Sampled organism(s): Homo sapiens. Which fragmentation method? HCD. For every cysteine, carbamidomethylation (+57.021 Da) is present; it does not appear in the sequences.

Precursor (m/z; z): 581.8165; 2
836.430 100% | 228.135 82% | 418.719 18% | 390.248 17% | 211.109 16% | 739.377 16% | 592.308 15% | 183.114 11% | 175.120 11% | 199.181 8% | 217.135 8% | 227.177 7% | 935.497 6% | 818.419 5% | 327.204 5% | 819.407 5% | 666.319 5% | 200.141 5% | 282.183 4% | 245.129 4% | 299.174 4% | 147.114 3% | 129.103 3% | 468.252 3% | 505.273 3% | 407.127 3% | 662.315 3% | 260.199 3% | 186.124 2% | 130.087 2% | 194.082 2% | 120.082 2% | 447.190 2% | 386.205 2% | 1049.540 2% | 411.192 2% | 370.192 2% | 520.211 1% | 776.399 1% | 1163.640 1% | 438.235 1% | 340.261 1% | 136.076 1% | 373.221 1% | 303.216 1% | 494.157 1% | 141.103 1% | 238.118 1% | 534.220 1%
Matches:
  LNVPFSDSKR 0.99
Molecular formula: C51H83N15O16; Theoretical neutral mass: 1161.6142 Da; Matched intensity: 82%; Backbone bonds with an ion: 9 of 9; Organism: Homo sapiens; Stretches of unproven order: none
Peak annotations:
| m/z | ion |
|---|---|
| 836.43 | y7 |
| 228.14 | b2 |
| 418.72 | y7 2+ |
| 390.25 | y3 |
| 211.11 | b2-NH3 |
| 739.38 | y6 |
| 592.31 | y5 |
| 175.12 | y1 |
| 217.14 | internal PF-CO |
| 935.50 | y8 |
| 818.42 | y7-H2O |
| 327.20 | b3 |
| 819.41 | y7-NH3 |
| 200.14 | a2 |
| 245.13 | internal PF |
| 468.25 | y8 2+ |
| 505.27 | y4 |
| 662.32 | internal PFSDSK |
| 120.08 | imm. F |
| 447.19 | internal PFSD |
| 1049.54 | y9 |
| 370.19 | y6 2+ |
| 373.22 | y3-NH3 |
| 303.22 | y2 |
| 534.22 | internal PFSDS |